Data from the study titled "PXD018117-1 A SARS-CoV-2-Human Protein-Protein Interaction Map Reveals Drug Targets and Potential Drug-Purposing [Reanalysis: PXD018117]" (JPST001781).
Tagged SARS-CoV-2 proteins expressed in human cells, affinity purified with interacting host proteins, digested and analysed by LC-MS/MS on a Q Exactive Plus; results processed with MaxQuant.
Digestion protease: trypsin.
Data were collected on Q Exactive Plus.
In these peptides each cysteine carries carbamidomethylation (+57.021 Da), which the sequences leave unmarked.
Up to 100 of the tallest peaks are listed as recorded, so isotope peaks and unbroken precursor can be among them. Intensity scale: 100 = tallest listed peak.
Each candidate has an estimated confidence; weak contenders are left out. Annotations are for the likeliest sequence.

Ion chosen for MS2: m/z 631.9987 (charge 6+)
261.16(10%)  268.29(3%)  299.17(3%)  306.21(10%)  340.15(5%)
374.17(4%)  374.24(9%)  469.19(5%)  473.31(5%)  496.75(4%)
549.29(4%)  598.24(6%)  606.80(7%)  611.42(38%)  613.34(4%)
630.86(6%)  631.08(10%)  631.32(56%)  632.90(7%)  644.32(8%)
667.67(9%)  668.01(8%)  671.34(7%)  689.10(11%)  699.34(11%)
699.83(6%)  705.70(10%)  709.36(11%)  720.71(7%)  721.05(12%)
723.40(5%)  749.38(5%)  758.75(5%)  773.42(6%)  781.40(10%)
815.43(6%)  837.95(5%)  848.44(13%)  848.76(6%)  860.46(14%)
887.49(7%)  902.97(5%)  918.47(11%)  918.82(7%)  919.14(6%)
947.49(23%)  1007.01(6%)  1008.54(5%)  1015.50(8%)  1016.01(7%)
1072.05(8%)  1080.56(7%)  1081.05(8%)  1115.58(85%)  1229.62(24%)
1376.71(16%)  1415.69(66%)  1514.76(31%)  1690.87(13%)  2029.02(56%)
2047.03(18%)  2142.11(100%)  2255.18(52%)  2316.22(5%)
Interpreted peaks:
m/z 261.16: y2
m/z 374.24: y3
m/z 473.31: y4
m/z 723.40: y6
m/z 860.46: y7
m/z 947.49: y8
m/z 1115.58: y10
m/z 1229.62: y11
m/z 1415.69: y13
m/z 1514.76: y14
m/z 758.75: y21^3
m/z 2047.03: b18
m/z 1080.56: b19^2
m/z 720.71: b19^3
m/z 549.29: y10-H2O^2
m/z 606.80: y11-NH3^2
m/z 699.34: y13-H2O^2
m/z 699.83: y13-NH3^2
m/z 340.15: b3-NH3
m/z 469.19: b4-NH3
m/z 598.24: b5-NH3
m/z 2029.02: b18-H2O
m/z 1015.50: b18-NH3^2
m/z 2142.11: b19-H2O
m/z 1072.05: b19-NH3^2
m/z 2255.18: b20-H2O
m/z 1376.71: b25-NH3^2
m/z 721.05: b19^3 13C
Hits: {"QEVEEWVASGNKRPHLSVILVGENPASHSYVLNK": 0.90}
Mods: none
Chemical formula: C168H264N48O52
Calculated monoisotopic mass: 3785.9489 Da
Share of listed intensity explained: 64%
Bonds covered: 13 of 33
Neutral mass: 3785.949 Da
Order not fixed by the main ion series: Q1-R13, P14-V18, G22-E23, P25-A26, S29-Y30, N33-K34